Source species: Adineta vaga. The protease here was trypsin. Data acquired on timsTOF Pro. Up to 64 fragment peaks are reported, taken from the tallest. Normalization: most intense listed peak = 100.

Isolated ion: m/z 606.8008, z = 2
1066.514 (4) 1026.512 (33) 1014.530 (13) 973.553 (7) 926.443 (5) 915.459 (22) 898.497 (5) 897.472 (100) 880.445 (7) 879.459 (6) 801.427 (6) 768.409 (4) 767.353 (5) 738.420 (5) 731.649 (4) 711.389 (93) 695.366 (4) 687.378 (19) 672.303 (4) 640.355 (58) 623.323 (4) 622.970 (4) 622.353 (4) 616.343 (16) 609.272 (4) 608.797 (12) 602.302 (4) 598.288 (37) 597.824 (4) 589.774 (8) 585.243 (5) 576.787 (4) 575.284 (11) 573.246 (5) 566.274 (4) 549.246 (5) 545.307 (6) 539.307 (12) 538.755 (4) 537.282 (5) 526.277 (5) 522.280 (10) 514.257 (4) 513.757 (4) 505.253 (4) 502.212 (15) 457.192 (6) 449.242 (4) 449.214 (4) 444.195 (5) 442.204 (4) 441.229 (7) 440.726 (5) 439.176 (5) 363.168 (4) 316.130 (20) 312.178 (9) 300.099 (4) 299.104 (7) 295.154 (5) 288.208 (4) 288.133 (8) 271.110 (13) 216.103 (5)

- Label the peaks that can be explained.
  a2 (288.133), y2-NH3 (295.154), y2 (312.178), b2 (316.130), y7-NH3++ (440.726), y7++ (449.242), b3 (502.212), y8-NH3++ (505.253), y8++ (513.757), y8++ iso1 (514.257), y4-NH3 (522.280), y4 (539.307), b4 (573.246), precursor-NH3++ (598.288), y5-NH3 (623.323), y5 (640.355), y6 (711.389), y7-H2O (879.459), y7-NH3 (880.445), y7 (897.472), y8 (1026.512)

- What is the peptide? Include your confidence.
  WEWATNIHR (prob. 0.99)

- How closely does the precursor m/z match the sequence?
  Calc. m/z 606.7991, error +2.8 ppm.

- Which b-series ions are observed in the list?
  b2, b3 and b4.

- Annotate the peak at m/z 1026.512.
  Ion y8 is the peak at m/z 1026.512: the last 8 residues (EWATNIHR), charge 1+.

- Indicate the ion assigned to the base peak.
  The peak at m/z 897.472 comes from y7, that is, the last 7 residues (WATNIHR), charge 1+.